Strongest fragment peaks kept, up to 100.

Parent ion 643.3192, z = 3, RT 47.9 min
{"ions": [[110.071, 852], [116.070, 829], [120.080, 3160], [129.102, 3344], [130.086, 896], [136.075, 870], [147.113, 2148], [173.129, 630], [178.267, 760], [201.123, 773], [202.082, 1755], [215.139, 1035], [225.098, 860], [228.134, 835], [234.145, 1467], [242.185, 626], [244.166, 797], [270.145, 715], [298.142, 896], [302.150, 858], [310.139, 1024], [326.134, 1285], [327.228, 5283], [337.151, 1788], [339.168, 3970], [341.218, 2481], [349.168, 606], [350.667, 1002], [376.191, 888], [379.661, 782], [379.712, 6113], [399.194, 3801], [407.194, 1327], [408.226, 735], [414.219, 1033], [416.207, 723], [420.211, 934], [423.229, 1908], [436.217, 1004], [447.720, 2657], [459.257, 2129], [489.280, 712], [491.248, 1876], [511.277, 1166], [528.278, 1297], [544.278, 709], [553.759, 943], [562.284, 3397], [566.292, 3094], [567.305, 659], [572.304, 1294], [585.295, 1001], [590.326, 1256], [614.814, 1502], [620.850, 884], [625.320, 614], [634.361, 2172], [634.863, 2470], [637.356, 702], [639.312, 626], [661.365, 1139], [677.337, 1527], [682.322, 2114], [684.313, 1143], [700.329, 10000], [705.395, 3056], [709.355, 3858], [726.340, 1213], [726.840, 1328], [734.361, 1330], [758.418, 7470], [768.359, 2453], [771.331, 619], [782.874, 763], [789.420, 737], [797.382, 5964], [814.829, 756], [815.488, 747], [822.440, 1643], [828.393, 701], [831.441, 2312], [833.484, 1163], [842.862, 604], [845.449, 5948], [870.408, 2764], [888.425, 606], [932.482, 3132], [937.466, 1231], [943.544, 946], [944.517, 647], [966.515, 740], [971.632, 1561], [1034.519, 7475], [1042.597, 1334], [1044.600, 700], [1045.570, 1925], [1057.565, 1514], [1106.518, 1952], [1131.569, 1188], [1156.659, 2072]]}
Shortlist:
#1 IERGEDPPPDIFAAADSK - very strong, 99%
Mods: none | Elemental formula: C84H130N22O30 | Precursor error: +1.8 ppm | Matched intensity: 40% | Backbone bonds with an ion: 13 of 17 | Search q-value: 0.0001 | Protein match: AT-rich interactive domain-containing protein 1A (ARID1A, O14497) | Position in protein: 1107-1124 | Taxon: Homo sapiens | Order taken from the database: I1-E5
Labelled peaks:
120.08: imm. F
129.10: y1-H2O
130.09: y1-NH3
147.11: y1
215.14: a2
234.15: y2
310.14: int DPP
349.17: y3
350.67: b6 2+
399.19: b7 2+
407.19: int DPPP
420.21: y4
447.72: b8 2+
491.25: y5
544.28: y6-H2O
553.76: b10 2+
562.28: y6
566.29: y11 2+
585.30: b5
614.81: y12 2+
682.32: b6-H2O
700.33: b6
709.36: y7
797.38: b7
822.44: y8
937.47: y9
1034.52: y10
1106.52: b10
1131.57: y11

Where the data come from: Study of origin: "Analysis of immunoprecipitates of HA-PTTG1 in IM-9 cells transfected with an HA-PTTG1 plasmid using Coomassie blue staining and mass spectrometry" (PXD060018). The biological source of the sample is Homo sapiens. The sample was digested using trypsin. Peptides were fragmented with HCD and the spectra were recorded on LTQ Orbitrap.